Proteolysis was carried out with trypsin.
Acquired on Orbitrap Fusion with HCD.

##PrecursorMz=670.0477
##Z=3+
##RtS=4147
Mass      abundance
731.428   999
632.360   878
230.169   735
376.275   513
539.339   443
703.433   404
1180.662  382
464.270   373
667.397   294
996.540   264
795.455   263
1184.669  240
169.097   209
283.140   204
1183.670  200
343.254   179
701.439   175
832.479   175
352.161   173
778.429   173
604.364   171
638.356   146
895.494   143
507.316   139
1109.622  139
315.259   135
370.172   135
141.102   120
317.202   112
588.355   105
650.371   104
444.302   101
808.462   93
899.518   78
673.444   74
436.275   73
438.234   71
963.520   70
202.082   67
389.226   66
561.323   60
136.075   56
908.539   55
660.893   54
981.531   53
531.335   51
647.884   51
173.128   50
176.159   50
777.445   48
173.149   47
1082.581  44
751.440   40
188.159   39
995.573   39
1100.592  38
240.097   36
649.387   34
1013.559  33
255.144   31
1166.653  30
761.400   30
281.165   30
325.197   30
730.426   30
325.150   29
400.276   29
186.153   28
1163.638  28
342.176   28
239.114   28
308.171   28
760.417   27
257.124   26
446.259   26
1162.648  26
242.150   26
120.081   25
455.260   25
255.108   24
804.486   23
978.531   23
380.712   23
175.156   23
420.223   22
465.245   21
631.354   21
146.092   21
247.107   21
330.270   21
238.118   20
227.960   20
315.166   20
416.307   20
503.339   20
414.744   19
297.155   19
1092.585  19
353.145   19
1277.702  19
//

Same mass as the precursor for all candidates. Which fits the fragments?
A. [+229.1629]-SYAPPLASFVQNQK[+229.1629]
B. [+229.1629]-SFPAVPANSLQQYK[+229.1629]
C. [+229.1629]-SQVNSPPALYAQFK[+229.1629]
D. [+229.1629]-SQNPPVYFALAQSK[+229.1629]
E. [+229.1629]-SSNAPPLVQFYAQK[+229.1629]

Answer: B
Matched b and y fragment ions: 4 for A, 17 for B, 3 for C, 2 for D and 4 for E.

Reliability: 99%
Fragment ions: imm F (120.081), imm Y (136.075), int. PA-28 (141.102), int. PA (169.097), int. NS (202.082), tag ion (230.169), int. LQ (242.150), int. QQ (257.124), int. PAN (283.140), int. NSL-18 (297.155), int. NSL (315.166), b1 (317.202), int. PANS (370.172), y1 (376.275), a2 (436.275), b2-18 (446.259), b2 (464.270), y2 (539.339), b3 (561.323), a4 (604.364), b4 (632.360), y3-18 (649.387), y3-17 (650.371), y3 (667.397), a5 (703.433), b5 (731.428), y4-18 (777.445), y4-17 (778.429), y4 (795.455), b7 (899.518), y5 (908.539), y6 (995.573), b8-17 (996.540), b8 (1013.559), b9-18 (1082.581), y7-17 (1092.585), b9 (1100.592), y7 (1109.622), y8-18 (1162.648), y8 (1180.662), y9 (1277.702)